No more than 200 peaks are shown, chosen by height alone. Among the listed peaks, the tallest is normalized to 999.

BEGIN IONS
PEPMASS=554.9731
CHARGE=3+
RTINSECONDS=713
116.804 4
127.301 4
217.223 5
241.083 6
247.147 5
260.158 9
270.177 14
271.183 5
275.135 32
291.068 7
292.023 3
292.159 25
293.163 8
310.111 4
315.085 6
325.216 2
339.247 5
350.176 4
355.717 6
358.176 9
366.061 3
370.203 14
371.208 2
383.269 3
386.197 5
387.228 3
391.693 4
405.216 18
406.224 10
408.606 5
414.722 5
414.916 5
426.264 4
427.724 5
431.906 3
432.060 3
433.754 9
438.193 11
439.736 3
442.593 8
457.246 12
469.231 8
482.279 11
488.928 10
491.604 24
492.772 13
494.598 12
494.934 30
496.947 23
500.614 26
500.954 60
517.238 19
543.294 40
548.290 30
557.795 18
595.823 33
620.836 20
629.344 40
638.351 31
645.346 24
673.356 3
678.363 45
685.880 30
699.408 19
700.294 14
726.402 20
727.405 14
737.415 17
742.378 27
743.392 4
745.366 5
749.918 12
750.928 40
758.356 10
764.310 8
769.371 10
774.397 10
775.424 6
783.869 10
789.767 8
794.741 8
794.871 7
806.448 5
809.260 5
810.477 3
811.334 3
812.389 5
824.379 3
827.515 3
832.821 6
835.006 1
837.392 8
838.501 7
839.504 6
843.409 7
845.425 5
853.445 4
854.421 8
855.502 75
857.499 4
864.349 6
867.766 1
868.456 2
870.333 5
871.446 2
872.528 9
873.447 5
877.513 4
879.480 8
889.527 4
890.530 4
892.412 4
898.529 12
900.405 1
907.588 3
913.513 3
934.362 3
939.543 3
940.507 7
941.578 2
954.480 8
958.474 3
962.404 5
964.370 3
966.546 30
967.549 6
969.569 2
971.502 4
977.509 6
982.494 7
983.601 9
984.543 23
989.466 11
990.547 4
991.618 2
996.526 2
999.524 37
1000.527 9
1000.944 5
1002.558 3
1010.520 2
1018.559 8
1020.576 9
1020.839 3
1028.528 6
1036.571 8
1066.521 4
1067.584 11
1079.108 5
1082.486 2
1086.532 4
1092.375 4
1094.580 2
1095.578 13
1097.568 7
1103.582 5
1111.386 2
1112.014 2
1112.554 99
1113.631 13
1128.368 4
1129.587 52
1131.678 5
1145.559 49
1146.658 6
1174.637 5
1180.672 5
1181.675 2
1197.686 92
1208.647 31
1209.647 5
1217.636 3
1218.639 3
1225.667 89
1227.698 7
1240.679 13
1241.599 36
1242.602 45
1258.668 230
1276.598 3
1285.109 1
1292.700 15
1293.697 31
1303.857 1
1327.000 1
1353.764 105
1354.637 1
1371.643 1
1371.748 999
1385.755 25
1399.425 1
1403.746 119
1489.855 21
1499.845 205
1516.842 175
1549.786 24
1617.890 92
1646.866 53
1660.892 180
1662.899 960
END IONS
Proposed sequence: YKIIRTNEKEQLQ
Match probability: 0.99
Modifications: none; Precursor mass error: -7.6 ppm; Explained intensity: 61%; Backbone bonds with an ion: 11 of 12; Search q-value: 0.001; Taxon: Rattus norvegicus; Residues whose order the peaks leave open: T6-N7
Peak identities:
260.16	y2 +LQ
517.24	y4 +EQ
645.35	y5 +K
774.40	y6 +E
989.47	y8 +TN
1145.56	y9 +R
1258.67	y10 +I
1371.75	y11 +I
1499.85	y12 +K
500.61	y12³⁺
292.16	b2 +YK
889.53	b7
1018.56	b8 +E
1146.66	b9 +K
638.35	b10²⁺ +E
1403.75	b11 +Q
1516.84	b12 +L
370.20	y3-H2O
1240.68	y10-H2O
1241.60	y10-NH3
620.84	y10-H2O²⁺
1353.76	y11-H2O
275.14	b2-NH3
387.23	b3-H2O
1129.59	b9-NH3
629.34	b10-H2O²⁺
1385.76	b11-H2O
749.92	b12-H2O²⁺
1662.90	precursor
383.27	internal IIR
386.20	internal KEQ
293.16	b2 isotope
371.21	y3-H2O isotope
890.53	b7 isotope
1242.60	y10-NH3 isotope

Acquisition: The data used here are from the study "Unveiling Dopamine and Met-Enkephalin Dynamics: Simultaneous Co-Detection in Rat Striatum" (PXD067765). Organism(s): Rattus norvegicus. Experimental condition: material: striatal slice releasate; extract: C18 microbead capture. Protease treatment was omitted before the peptides were measured. Instrument: timsTOF Pro 2.